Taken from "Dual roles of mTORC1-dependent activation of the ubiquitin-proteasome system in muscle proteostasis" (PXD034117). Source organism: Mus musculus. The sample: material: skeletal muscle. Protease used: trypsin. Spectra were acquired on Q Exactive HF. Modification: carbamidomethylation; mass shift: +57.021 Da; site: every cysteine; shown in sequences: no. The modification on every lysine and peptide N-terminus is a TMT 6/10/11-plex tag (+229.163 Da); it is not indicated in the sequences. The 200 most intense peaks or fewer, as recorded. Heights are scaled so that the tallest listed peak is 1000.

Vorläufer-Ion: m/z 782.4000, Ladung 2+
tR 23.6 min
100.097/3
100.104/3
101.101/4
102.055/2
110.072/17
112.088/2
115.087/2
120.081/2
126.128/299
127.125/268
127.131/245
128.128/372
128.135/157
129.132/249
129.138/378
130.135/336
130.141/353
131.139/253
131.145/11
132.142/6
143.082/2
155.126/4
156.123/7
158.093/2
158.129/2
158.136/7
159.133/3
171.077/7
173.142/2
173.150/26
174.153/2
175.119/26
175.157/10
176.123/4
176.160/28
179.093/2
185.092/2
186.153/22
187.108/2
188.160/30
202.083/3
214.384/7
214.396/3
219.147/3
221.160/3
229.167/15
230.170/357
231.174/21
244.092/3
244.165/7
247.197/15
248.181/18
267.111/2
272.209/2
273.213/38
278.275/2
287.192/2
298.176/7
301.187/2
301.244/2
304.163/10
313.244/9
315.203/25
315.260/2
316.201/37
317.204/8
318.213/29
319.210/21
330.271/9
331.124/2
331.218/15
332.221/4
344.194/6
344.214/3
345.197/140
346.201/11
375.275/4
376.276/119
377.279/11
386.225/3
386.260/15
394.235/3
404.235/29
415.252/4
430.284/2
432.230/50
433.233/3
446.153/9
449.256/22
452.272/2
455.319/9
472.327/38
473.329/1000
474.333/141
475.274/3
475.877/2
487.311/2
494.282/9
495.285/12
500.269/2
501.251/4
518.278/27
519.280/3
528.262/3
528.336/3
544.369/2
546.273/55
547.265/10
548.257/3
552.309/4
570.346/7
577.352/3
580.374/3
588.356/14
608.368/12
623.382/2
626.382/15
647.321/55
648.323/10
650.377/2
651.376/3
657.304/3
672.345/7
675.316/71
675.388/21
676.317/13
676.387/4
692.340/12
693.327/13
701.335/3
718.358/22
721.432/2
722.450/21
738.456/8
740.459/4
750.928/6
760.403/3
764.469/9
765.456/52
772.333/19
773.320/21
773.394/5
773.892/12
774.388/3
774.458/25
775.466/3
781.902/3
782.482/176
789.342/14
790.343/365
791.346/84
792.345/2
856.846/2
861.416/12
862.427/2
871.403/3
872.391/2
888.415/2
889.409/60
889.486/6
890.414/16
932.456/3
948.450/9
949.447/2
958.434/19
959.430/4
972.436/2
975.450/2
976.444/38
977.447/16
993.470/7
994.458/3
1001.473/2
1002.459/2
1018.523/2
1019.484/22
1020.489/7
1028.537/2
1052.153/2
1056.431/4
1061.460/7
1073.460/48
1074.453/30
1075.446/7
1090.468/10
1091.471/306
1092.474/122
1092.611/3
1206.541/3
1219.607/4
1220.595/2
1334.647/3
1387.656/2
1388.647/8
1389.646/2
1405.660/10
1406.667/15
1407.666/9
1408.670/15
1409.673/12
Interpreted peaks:
  102.055 imm. E
  126.128 reporter ion
  127.125 reporter ion
  127.131 reporter ion
  128.128 reporter ion
  128.135 reporter ion
  129.132 reporter ion
  129.138 reporter ion
  130.135 reporter ion
  130.141 reporter ion
  131.139 reporter ion
  131.145 reporter ion
  132.142 reporter ion isotope
  187.108 internal VS
  202.083 internal SN
  230.170 whole tag
  231.174 whole tag isotope
  244.092 internal NE
  331.124 internal SNE
  345.197 b1
  346.201 b1 isotope
  376.276 y1
  377.279 y1 isotope
  404.235 a2
  432.230 b2
  433.233 b2 isotope
  446.153 internal SNED
  455.319 y2-H2O
  473.329 y2
  474.333 y2 isotope
  501.251 y7-NH3 2+
  518.278 a3
  519.280 a3 isotope
  528.262 b3-H2O
  546.273 b3
  570.346 y3-H2O
  588.356 y3
  647.321 a4
  648.323 a4 isotope
  657.304 b4-H2O
  675.316 b4
  675.388 y4
  676.317 b4 isotope
  676.387 y4 isotope
  772.333 b5-H2O
  773.320 b5-NH3
  773.394 p-H2O 2+
  773.892 p-NH3 2+
  774.388 p-NH3 2+ isotope
  774.458 y5
  775.466 y5 isotope
  790.343 b5
  791.346 b5 isotope
  792.345 b5 2nd isotope
  861.416 a6
  862.427 a6 isotope
  871.403 b6-H2O
  872.391 b6-NH3
  889.409 b6
  889.486 y6
  890.414 b6 isotope
  948.450 a7
  949.447 a7 isotope
  958.434 b7-H2O
  959.430 b7-H2O isotope
  976.444 b7
  977.447 b7 isotope
  1018.523 y7
  1073.460 b8-H2O
  1091.471 b8
  1092.474 b8 isotope
  1219.607 y9
Candidates:
- DSNEDVSDPK (99%)
Modifications: only the fixed ones; Molecular formula: C59[13C]8H108N14[15N]2O26; Theoretical neutral mass: 1562.7830 Da; Error: +1.6 ppm; Explained intensity: 83%; Backbone bonds with an ion: 9 of 9; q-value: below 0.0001; Protein: von Willebrand factor A domain-containing protein 8 (Vwa8, Q8CC88); Protein positions: 1543-1552; Species: Mus musculus; Observed mass: 1562.785 Da; Residues the ladder does not order: none